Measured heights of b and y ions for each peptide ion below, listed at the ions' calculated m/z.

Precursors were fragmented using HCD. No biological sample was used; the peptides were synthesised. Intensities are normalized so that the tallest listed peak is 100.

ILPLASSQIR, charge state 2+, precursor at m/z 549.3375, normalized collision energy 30
    436.253=100% y8 2+
    661.363=47% y6
    871.500=42% y8
    774.447=15% y7
    227.175=14% b2
    590.326=13% y5
    492.795=6% y9 2+
    175.119=6% y1
    503.294=3% y4
    324.228=3% b3

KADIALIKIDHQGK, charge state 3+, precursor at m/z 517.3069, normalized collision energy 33
    697.363=100% y6
    711.409=82% y13 2+
    825.458=74% y7
    612.372=73% b6
    469.252=70% y4
    413.233=64% y7 2+
    584.279=63% y5
    204.134=46% y2
    315.166=45% b3
    499.287=41% b5
    675.891=37% y12 2+
    332.193=34% y3
    725.456=34% b7
    938.542=30% y8
    561.835=28% y10 2+
    618.377=25% y11 2+
    147.113=24% y1
    609.864=22% b11 2+
    526.317=20% y9 2+
    702.404=17% b13 2+
    428.250=17% b4
    469.775=15% y8 2+
    349.185=13% y6 2+
    541.334=11% b10 2+
    1051.626=11% y9
    200.139=9% b2
    1122.663=8% y10
    673.893=6% b12 2+
    483.821=6% b9 2+
    853.551=5% b8
    292.643=3% y5 2+
    235.130=2% y4 2+

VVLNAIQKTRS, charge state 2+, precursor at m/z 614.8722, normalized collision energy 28
    515.804=100% y9 2+
    199.144=37% b2
    1030.600=37% y9
    917.516=33% y8
    565.338=23% y10 2+
    619.352=23% y5
    732.436=22% y6
    459.262=20% y8 2+
    803.473=19% y7
    497.308=10% b5
    491.294=8% y4
    363.199=8% y3
    312.228=7% b3
    426.271=5% b4
    610.392=5% b6
    262.151=4% y2
    402.240=3% y7 2+
    967.594=2% b9
    738.451=2% b7

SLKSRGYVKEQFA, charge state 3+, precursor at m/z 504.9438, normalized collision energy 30
    656.854=100% y11 2+
    592.807=26% y10 2+
    237.123=20% y2
    638.854=19% b11 2+
    201.123=15% b2
    574.825=12% b10 2+
    446.256=10% b8 2+
    510.303=7% b9 2+
    713.396=6% y12 2+
    622.320=4% y5
    891.505=4% b8
    712.388=4% b12 2+
    286.679=3% b5 2+
    721.388=2% y6
    396.722=2% b7 2+
    792.436=2% b7
    549.291=2% y9 2+
    365.182=1% y3

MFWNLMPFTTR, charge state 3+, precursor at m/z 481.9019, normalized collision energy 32
    621.336=100% y5
    311.171=26% y5 2+
    692.323=23% b5
    524.283=20% y4
    579.238=19% b4
    377.214=14% y3
    175.119=11% y1
    465.195=8% b3
    279.116=7% b2
    752.376=4% y6
    979.503=2% y8

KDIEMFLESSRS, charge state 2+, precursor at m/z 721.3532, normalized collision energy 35
    956.451=100% y8
    825.410=95% y7
    1085.493=79% y9
    678.342=59% y6
    244.129=53% b2
    1313.604=50% y11
    1198.577=49% y10
    436.215=47% y4
    565.258=41% y5
    357.213=28% b3
    349.183=13% y3
    486.256=11% b4
    617.296=9% b5
    764.365=6% b6
    262.151=5% y2
    668.832=4% b11 2+
    877.449=4% b7
    1180.555=3% b10
    1093.523=2% b9
    1006.491=2% b8
    106.050=2% y1
    590.781=1% b10 2+

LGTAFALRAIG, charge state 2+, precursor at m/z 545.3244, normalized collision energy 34
    747.451=100% y7
    600.383=77% y6
    818.488=37% y8
    529.346=35% y5
    272.160=30% b3
    171.113=28% b2
    976.557=28% y10
    416.262=19% y4
    451.266=17% b9 2+
    919.536=12% y9
    901.525=11% b9
    189.123=6% y2
    343.198=6% b4
    374.229=4% y7 2+
    830.488=4% b8
    415.748=2% b8 2+
    490.266=1% b5
    260.160=1% y3
    561.303=1% b6
    409.748=1% y8 2+
    300.695=1% y6 2+
    674.387=1% b7

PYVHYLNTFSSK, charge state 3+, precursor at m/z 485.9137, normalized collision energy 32
    497.251=100% b4
    683.336=77% y6
    548.775=73% y9 2+
    147.113=55% y1
    321.177=50% y3
    796.420=45% y7
    330.661=44% b5 2+
    468.245=41% y4
    959.483=41% y8
    660.314=36% b5
    249.129=35% b4 2+
    569.293=34% y5
    234.145=31% y2
    261.123=29% b2
    679.841=21% y11 2+
    444.224=21% b7 2+
    480.245=19% y8 2+
    360.192=14% b3
    1096.542=13% y9
    494.748=13% b8 2+
    598.309=11% y10 2+
    773.398=8% b6
    988.489=7% b8
    887.441=6% b7
    387.203=5% b6 2+

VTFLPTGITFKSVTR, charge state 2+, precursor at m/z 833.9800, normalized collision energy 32
    1206.684=100% y11
    603.846=51% y11 2+
    348.192=15% b3
    660.388=12% y12 2+
    838.478=11% y7
    1109.631=8% y10
    1008.584=8% y9
    201.123=6% b2
    462.267=5% y4
    461.276=4% b4
    733.922=4% y13 2+
    1319.768=4% y12
    737.430=3% y6
    951.562=3% y8
    504.795=3% y9 2+
    555.319=3% y10 2+
    590.362=3% y5
    175.119=3% y1
    784.446=3% y14 2+
    1466.837=3% y13
    276.167=1% y2
    375.235=1% y3

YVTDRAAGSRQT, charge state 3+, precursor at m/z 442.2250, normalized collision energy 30
    531.768=100% y10 2+
    581.302=32% y11 2+
    481.244=10% y9 2+
    423.731=9% y8 2+
    263.139=4% b2
    548.279=3% y5
    690.353=2% y7
    619.316=2% y6
    491.257=1% y4
    248.124=1% y2
    120.066=1% y1
    404.225=1% y3

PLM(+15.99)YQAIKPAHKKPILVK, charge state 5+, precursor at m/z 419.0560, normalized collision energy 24
    481.657=100% y13 3+
    565.874=55% y10 2+
    358.180=38% b3
    521.243=26% b4
    629.922=23% y11 2+
    147.113=21% y1
    457.978=18% y12 3+
    359.265=15% y3
    420.283=14% y11 3+
    569.402=14% y5
    413.300=11% y7 2+
    246.181=10% y2
    211.144=10% b2
    481.829=8% y8 2+
    578.698=7% y15 3+
    524.343=7% y14 3+
    649.301=7% b5
    697.497=6% y6
    377.585=6% y10 3+
    616.031=6% b16 3+
    285.205=5% y5 2+
    627.710=4% y16 3+
    720.339=3% b6
    321.555=3% y8 3+
    508.290=2% b13 3+
    686.464=2% y12 2+
    422.894=2% b11 3+

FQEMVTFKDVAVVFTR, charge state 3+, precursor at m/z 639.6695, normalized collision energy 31
    821.421=100% b14 2+
    821.437=100% y14 2+
    692.409=87% y6
    906.504=78% y8
    276.134=69% b2
    522.303=63% y4
    621.372=48% y5
    175.119=40% y1
    423.235=38% y3
    1034.599=36% y9
    756.916=32% y13 2+
    691.396=30% y12 2+
    641.861=29% y11 2+
    405.177=28% b3
    791.477=26% y7
    1181.668=24% y10
    591.338=21% y10 2+
    276.167=20% y2
    1282.715=20% y11
    517.803=19% y9 2+
    885.466=13% y15 2+
    563.766=7% b9 2+
    1126.524=6% b9
    635.286=6% b5

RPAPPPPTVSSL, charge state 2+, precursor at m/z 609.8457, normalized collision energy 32
    913.525=100% b9
    814.457=90% b8
    219.134=74% y2
    308.682=60% b6 2+
    1000.557=58% b10
    254.161=41% b2
    325.198=36% b3
    407.732=36% b8 2+
    797.440=33% y8
    422.251=27% b4
    306.166=26% y3
    500.782=24% b10 2+
    132.102=22% y1
    519.304=22% b5
    357.208=16% b7 2+
    700.388=13% y7
    616.357=12% b6
    894.493=11% y9
    1087.589=10% b11
    457.266=7% b9 2+
    544.298=5% b11 2+
    603.335=5% y6
    405.234=3% y4
    965.530=2% y10